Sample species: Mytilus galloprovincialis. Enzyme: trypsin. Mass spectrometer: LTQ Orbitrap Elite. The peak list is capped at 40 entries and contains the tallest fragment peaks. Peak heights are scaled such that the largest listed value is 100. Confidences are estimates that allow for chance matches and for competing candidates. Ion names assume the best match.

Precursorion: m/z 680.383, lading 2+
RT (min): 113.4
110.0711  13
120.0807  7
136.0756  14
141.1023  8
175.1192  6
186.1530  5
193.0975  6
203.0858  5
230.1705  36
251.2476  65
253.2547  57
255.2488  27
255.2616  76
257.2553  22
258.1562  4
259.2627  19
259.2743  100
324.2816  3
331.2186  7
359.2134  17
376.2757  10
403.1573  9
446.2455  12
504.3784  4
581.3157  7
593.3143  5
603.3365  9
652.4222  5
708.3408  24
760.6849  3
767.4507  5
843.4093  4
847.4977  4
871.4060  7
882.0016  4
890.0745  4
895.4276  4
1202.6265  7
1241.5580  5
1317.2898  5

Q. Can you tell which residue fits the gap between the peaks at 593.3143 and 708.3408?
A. The separation is 115.0265, consistent with aspartate (D) at residue mass 115.0269.

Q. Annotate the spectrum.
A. y1 (376.28) | y3 (652.42) | y4 (767.45) | b1 (359.21) | b2 (446.25) | b3 (593.31) | b4 (708.34) | b5 (871.41) | a1 (331.22) | a5 (843.41) | Imm-F (120.08) | Imm-Y (136.08) | cleaved tag (230.17)

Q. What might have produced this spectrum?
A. [+229.1629]-ESFDYLK[+229.1629]
Confidence: 0.98